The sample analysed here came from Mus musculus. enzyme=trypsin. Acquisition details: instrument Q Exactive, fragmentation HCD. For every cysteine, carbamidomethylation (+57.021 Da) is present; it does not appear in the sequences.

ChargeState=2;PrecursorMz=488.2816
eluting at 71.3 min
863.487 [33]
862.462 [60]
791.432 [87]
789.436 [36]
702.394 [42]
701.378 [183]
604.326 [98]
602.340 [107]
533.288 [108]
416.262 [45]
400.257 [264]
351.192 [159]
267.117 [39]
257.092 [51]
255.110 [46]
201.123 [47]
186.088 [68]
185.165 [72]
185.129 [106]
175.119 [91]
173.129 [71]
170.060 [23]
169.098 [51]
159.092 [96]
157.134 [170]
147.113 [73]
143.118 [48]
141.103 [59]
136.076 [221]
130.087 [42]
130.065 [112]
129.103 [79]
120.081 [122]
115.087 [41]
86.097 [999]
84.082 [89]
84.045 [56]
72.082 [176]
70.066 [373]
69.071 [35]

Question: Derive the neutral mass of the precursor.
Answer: 974.549 Da = 2 × (m/z − 1.00728).

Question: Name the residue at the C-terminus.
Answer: K, lysine.

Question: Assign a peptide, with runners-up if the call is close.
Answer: IADYLPGVK, 0.99

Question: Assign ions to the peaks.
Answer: imm(P) = 70.066; imm(V) = 72.082; imm(K-17) = 84.082; imm(L/I) = 86.097; y1-18 = 129.103; y1-17 = 130.087; imm(Y) = 136.076; y1 = 147.113; a2 = 157.134; b2 = 185.129; y4 = 400.257; y7 = 791.432; y8 = 862.462

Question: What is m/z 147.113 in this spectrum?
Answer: m/z 147.113 corresponds to y1, i.e. the last residue (K), charge 1+.